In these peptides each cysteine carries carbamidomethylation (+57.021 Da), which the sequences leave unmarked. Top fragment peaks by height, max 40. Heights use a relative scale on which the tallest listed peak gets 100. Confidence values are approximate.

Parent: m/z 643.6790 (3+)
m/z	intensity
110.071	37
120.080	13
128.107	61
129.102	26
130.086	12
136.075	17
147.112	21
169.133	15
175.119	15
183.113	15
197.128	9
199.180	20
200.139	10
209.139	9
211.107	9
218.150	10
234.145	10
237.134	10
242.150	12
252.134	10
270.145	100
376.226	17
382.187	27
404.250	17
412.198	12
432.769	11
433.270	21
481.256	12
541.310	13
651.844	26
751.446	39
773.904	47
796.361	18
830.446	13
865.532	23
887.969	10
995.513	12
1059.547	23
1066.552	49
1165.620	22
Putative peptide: [Acetyl]-INIPFHVAEDPLHSVAK
Posterior probability: 75%
Other candidates: none in contention
Observed mass: 1928.015 Da
Assigned peaks:
y1+: 147.112
y2+: 218.150
y4+: 404.250
y5+: 541.310
y7+: 751.446
y7++: 376.226
y9+: 995.513
y10+: 1066.552
y11+: 1165.620
y12++: 651.844
y14++: 773.904
y15++: 830.446
b2+: 270.145
y1-H2O+: 129.102
y1-NH3+: 130.086
y2-H2O+: 200.139
b2-H2O+: 252.134
a1+: 128.107
a2+: 242.150
int. HV-CO: 209.139
int. HV: 237.134
int. PFH: 382.187
int. PFHV: 481.256
immonium H: 110.071
immonium F: 120.080

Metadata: Taxon: Prevotella intermedia ATCC 25611 = DSM 20706. Recorded for this sample: strain: ATCC 25611; medium: brain-heart infusion and tryptic soy broth with hemin, vitamin K and cysteine; time: 24 h growth. For digestion, trypsin was used. Acquired on Orbitrap Fusion Lumos.